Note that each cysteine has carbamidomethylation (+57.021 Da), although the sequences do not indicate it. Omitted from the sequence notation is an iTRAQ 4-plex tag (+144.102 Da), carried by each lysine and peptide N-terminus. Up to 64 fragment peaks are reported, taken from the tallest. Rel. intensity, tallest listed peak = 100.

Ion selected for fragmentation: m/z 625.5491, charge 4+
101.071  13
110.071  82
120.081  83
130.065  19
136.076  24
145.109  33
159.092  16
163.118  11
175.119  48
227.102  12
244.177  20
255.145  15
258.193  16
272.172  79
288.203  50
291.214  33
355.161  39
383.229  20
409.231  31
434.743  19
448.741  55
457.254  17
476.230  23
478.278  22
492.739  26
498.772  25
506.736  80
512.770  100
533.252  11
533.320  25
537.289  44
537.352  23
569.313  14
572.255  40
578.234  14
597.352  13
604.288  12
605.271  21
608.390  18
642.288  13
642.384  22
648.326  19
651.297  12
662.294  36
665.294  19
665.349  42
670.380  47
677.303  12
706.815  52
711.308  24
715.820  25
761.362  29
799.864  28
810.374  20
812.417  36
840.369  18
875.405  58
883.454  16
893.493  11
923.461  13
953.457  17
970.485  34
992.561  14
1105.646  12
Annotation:
* 175.119 = y1
* 272.172 = y2
* 409.231 = y3
* 537.289 = y4
* 665.349 = y5
* 812.417 = y6
* 883.454 = y7
* 970.485 = y8
* 476.230 = b3
* 605.271 = b4
* 662.294 = b5
* 761.362 = b6
* 875.405 = b7
* 506.736 = b8 2+
* 572.255 = b9 2+
* 665.294 = b10 2+
* 715.820 = b11 2+
* 255.145 = y2-NH3
* 648.326 = y5-NH3
* 953.457 = y8-NH3
* 706.815 = b11-H2O 2+
* 799.864 = b13-H2O 2+
* 101.071 = Q immonium
* 110.071 = H immonium
* 120.081 = F immonium
* 159.092 = W immonium
* 145.109 = intact tag
Best candidate: AMEEGVNHMWTVSAFQQHPR
Reliability: 0.99
Next best: none
PTMs: only the fixed ones
Chemical formula: C106[13C]3H163N32[15N]O31S2
Monoisotopic mass: 2498.1705 Da
Precursor error: -1.3 ppm
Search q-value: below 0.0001
Order not fixed by the main ion series: A1-E3

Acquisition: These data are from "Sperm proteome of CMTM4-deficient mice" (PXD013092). Origin (species): Mus musculus. Experimental condition: material: sperm; itraq mix: Cmtm4 knockout and wild type. Peptides were generated by digestion with trypsin. These spectra were measured on Q Exactive.